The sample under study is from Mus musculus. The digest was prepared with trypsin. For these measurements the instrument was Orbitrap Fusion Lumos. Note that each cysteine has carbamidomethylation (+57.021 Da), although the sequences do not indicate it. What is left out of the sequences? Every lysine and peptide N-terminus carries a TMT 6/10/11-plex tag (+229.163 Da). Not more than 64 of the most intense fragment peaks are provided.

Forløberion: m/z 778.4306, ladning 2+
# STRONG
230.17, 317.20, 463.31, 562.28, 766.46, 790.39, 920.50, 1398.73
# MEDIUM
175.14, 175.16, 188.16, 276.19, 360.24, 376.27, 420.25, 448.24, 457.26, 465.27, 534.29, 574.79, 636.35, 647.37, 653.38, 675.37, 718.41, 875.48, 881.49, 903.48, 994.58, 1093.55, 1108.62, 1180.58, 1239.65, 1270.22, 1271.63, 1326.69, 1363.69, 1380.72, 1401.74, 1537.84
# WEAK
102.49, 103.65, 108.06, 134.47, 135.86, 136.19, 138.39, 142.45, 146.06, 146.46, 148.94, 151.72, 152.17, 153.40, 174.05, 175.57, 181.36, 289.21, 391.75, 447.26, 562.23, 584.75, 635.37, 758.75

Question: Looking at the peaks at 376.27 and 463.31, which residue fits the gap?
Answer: The match is serine (S): gap 87.04, residue mass 87.03.

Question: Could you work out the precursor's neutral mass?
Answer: 1554.847 Da, obtained as 2 × (m/z − 1.00728).

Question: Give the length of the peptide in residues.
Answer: 9 residues long.

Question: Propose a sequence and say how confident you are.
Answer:
- SMNIDLW(+3.99)SK | fairly confident

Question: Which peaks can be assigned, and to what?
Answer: 376.27 is y1, 463.31 is y2, 653.38 is y3, 766.46 is y4, 881.49 is y5, 994.58 is y6, 1108.62 is y7, 1239.65 is y8, 317.20 is b1, 448.24 is b2, 562.28 is b3, 675.37 is b4, 790.39 is b5, 903.48 is b6, 1093.55 is b7, 1180.58 is b8, 635.37 is y3-18, 636.35 is y3-17, 289.21 is a1, 420.25 is a2, 534.29 is a3, 647.37 is a4, 875.48 is a6, 230.17 is tag ion